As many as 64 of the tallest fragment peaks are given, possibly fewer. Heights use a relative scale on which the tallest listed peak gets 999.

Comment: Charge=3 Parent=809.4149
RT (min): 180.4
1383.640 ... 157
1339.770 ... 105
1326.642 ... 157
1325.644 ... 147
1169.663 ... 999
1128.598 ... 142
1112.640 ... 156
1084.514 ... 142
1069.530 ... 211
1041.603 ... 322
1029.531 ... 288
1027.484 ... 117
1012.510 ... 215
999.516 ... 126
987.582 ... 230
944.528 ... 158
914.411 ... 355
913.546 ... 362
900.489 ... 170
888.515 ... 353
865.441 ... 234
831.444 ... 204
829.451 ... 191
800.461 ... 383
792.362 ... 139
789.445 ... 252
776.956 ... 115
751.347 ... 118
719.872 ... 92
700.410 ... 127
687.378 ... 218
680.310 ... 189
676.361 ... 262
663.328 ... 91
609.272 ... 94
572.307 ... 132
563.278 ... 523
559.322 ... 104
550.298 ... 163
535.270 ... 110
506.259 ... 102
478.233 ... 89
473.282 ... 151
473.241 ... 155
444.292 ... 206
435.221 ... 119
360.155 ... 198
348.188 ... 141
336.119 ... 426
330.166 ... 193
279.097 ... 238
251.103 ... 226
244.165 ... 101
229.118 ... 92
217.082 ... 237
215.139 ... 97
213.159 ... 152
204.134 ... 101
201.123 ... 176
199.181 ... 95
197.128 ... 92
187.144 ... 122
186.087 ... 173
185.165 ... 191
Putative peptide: MKPFDIVIVGGGGAGLYAAMEAMK
Confidence in the match: 90%
Not ruled out: n/a
PTMs: none
Formula: C109H176N26O30S3
Theoretical neutral mass: 2425.2208 Da
Precursor error: +0.9 ppm
Bonds covered: 9 of 23
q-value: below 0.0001
Observed mass: 2425.223 Da
Order taken from the database: M1-V7, G10-A14, G15-L16, E21-K24
Annotated peaks:
478.233 y4
609.272 y5
680.310 y6
751.347 y7
831.444 b7
914.411 y8
944.528 b8
1084.514 y10
1383.640 y15
Further peaks fit a co-eluting peptide: DYGIGAQILQDLGVR, charge 2, m/z 809.43; its peaks: b2 279.097, b3 336.119, y4 444.292, y5 559.322, y6 687.378, y7 800.461, y8 913.546, y9 1041.603, y10 1112.640, y11 1169.663, y13 1339.770

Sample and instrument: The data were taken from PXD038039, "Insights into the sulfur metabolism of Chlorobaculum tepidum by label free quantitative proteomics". The sample comes from Chlorobaculum tepidum TLS. Sample details: material: whole cell lysate; time: 20 hours post incubation. The proteins underwent trypsin digestion. Fragmentation mode: HCD.